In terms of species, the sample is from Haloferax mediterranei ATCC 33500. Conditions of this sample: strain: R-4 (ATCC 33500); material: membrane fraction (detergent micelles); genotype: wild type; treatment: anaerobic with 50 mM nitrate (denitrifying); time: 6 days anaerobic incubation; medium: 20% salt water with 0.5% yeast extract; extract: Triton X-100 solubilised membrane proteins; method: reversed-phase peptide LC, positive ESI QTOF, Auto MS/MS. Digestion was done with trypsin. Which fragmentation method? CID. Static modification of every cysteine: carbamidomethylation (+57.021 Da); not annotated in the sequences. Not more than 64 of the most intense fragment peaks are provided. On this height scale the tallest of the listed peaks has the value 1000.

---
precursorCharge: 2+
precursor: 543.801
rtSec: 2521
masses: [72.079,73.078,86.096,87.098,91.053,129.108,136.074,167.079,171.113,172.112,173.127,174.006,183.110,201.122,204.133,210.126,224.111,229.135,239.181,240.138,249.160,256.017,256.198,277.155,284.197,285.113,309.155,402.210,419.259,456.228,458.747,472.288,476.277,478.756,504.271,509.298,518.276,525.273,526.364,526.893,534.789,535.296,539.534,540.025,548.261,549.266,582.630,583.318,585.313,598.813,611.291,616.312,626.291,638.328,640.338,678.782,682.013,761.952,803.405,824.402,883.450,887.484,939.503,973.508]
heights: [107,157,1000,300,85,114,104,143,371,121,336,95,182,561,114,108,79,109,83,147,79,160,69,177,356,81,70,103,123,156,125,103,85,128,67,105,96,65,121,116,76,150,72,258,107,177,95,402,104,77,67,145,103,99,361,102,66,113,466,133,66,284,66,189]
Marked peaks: 204.13 y2 +GK, 583.32 y6, 640.34 y7 +G, 803.41 y8 +Y, 402.21 y8^2, 458.75 y9^2 +I, 973.51 y10 +G, 171.11 b2 +IG, 284.20 b3 +I, 883.45 b9, 256.20 a3, 534.79 prec-H2O^2, 535.30 prec-NH3^2, 309.16 internal PPN, 86.10 L/I immonium, 136.07 Y immonium
Potential peptides:
1. IGIYGPPNAGK (99%)
Matched intensity: 38% | Bonds covered: 6 of 10 | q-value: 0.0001 | From protein: GTP-binding protein (gbp3, I3R8Y6) | Position in protein: 27-37 | Organism: Haloferax mediterranei | Order not shown by the fragments: P6-A9, G10-K11